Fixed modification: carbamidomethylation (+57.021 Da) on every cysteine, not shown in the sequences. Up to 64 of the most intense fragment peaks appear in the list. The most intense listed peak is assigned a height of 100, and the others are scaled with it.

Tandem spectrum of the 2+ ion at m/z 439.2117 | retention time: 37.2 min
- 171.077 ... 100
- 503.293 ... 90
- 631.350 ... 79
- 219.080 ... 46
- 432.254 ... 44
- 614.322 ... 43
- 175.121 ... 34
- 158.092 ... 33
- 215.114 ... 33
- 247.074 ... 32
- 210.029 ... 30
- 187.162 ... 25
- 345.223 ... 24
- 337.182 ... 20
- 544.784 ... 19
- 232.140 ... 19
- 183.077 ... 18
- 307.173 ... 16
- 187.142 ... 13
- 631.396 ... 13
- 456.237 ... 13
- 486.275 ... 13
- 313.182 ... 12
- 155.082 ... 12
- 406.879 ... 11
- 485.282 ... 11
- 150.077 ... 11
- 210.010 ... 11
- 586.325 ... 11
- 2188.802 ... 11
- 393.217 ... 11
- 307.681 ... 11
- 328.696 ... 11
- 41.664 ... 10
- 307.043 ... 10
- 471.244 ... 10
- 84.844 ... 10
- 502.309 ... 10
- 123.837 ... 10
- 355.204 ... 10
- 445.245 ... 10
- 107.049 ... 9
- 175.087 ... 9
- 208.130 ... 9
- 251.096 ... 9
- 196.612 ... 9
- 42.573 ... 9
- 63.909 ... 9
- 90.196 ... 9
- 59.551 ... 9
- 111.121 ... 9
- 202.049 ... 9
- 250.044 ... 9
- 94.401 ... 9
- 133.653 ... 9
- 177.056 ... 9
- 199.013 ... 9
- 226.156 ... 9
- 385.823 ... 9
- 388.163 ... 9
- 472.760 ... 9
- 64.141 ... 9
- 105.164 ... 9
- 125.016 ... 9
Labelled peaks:
175.12 → y1 +R
232.14 → y2 +G
345.22 → y3 +L
432.25 → y4 +S
503.29 → y5 +A
631.35 → y6 +Q
247.07 → b2 +DM
158.09 → y1-NH3
215.11 → y2-NH3
485.28 → y5-H2O
614.32 → y6-NH3
307.17 → y6-H2O++
219.08 → a2
Candidate sequences:
  DMQASLGR: 0.99
Modifications: none
Elemental formula: C34H60N12O13S
Precursor error: -4.0 ppm
Cleavages seen: 6 of 7
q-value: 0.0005
Protein: Uncharacterized protein (CHLRE_06g259100v5, A0A2K3DMK6)
Order taken from the database: D1-M2

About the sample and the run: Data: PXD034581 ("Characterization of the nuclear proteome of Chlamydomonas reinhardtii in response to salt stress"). organism=Chlamydomonas reinhardtii. Experimental condition: strain: CC-503 cw92 mt+; material: cells; extract: nuclear proteins; medium: TAP medium; time: 24 h. The digesting enzyme was trypsin. Data were collected on maXis.